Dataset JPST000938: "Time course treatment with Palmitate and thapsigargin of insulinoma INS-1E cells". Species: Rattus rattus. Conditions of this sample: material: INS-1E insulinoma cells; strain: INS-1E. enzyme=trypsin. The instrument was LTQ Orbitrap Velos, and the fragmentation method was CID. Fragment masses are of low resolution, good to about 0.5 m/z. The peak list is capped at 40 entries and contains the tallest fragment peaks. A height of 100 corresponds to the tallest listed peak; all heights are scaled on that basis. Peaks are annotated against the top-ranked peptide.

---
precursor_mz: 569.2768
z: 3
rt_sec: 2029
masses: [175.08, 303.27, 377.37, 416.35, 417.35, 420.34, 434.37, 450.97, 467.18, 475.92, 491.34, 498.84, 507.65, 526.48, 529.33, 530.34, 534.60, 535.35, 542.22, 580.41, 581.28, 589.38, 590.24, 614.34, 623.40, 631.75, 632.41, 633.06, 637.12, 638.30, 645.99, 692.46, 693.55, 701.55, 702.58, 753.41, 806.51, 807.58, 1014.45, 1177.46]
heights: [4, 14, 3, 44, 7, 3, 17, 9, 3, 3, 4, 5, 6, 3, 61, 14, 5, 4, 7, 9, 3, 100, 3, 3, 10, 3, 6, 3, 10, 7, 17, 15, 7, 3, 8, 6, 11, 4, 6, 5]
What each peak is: {"y1 +R": 175.08, "y2 +Q": 303.27, "y3 +I": 416.35, "y4 +I": 529.33, "y5 +Y": 692.46, "y6 +N": 806.51, "b1 +(+304.21)-E": 434.37, "b2 +G": 491.34, "b4 +M(+15.99)D": 753.41, "b5^2 +M(+15.99)": 450.97, "b6 +N": 1014.45, "b7 +Y": 1177.46, "b7^2": 589.38, "b8^2 +I": 645.99, "b9^2 +I": 702.58, "b6-H2O^2": 498.84, "b7-H2O^2": 580.41, "y10^2 or b8-H2O^2": 637.12, "y3 13C": 417.35, "y4 13C": 530.34, "y6 13C": 807.58}
Assignment: (+304.21)-EGM(+15.99)DM(+15.99)NYIIQR
How sure: very strong
Protein match: SAP30 binding protein (Sap30bp, F7FPJ9)
Order not fixed by the main ion series: M3-D4